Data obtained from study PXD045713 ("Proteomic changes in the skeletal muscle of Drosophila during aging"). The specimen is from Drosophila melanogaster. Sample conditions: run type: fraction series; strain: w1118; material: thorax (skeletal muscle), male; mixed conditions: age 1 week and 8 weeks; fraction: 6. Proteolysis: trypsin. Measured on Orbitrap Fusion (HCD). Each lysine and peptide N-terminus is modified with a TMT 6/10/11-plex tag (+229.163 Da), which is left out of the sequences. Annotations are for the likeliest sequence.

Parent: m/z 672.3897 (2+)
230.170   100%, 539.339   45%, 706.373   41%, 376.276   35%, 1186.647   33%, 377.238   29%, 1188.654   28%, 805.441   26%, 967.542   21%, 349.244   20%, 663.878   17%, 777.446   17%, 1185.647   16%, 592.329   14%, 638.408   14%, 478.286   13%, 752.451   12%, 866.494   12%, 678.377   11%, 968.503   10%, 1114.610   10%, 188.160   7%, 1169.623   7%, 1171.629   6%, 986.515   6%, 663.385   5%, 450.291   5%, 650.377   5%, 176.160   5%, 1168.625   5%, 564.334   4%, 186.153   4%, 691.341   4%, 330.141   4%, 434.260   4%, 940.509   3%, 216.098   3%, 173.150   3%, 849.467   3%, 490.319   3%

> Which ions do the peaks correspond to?
376.276 = y1 +K | 539.339 = y2 +Y | 638.408 = y3 +V | 752.451 = y4 +N | 866.494 = y5 +N | 967.542 = y6 +T | 377.238 = b1 +F | 478.286 = b2 +T | 592.329 = b3 +N | 706.373 = b4 +N | 805.441 = b5 +V | 968.503 = b6 +Y | 849.467 = y5-NH3 | 349.244 = a1 | 450.291 = a2 | 564.334 = a3 | 678.377 = a4 | 777.446 = a5 | 940.509 = a6 | 663.385 = parent-H2O 2+ | 663.878 = parent-NH3 2+ | 216.098 = internal TN | 330.141 = internal TNN | 230.170 = tag ion

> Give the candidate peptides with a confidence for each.
FTNNVYK
Est. probability: 99%